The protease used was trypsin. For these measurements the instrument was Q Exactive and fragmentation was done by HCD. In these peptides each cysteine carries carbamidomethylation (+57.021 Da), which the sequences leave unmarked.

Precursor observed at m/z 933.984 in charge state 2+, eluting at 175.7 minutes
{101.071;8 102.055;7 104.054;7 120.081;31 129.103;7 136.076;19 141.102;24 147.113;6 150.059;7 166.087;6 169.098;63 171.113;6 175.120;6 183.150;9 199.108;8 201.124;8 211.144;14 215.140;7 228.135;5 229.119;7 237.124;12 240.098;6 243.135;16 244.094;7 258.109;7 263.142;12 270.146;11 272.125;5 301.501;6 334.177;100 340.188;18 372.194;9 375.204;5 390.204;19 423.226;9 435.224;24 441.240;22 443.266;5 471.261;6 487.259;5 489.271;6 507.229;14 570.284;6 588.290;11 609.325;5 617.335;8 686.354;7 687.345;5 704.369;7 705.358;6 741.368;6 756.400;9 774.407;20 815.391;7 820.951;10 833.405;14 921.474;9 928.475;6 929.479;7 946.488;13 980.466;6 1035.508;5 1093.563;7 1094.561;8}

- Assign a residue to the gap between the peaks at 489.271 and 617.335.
  Observed 128.064, residue mass 128.059, matched to glutamine (Q).

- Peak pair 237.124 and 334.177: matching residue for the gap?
  Gap of 97.053 observed, consistent with residue mass 97.053 for proline (P).

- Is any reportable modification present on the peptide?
  No, none to report.

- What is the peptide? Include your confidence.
  ELFVQSEIFPLETPAF (0.99)

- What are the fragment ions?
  {"y3": 334.177, "int. PA": 169.098, "F immonium": 120.081, "int. PA-CO": 141.102, "y4": 435.224, "y7": 774.407, "b3": 390.204, "int. PLE": 340.188, "b2": 243.135, "b7": 833.405, "int. PL": 211.144, "b8": 946.488, "y2": 237.124, "int. TPA": 270.146, "int. PL-CO": 183.150, "y7-H2O": 756.400, "y8": 921.474, "b3-H2O": 372.194, "int. TP": 199.108, "Q immonium": 101.071, "b5": 617.335, "b9 isotope": 1094.561, "b7-H2O": 815.391, "b6-H2O": 686.354, "b6": 704.369, "b9": 1093.563, "a1": 102.055, "a2": 215.140, "b8-H2O isotope": 929.479, "b4": 489.271, "int. TP-CO": 171.113, "y1": 166.087, "b4-H2O": 471.261, "b8-H2O": 928.475, "int. EIFP": 487.259, "int. FVQ": 375.204, "int. VQ": 228.135, "int. PLETPA": 609.325}

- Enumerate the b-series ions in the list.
  b2, b3, b4, b5, b6, b7, b8 and b9.

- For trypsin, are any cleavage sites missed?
  No.

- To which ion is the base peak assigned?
  m/z 334.177 = y3; the last 3 residues (PAF), charge 1+.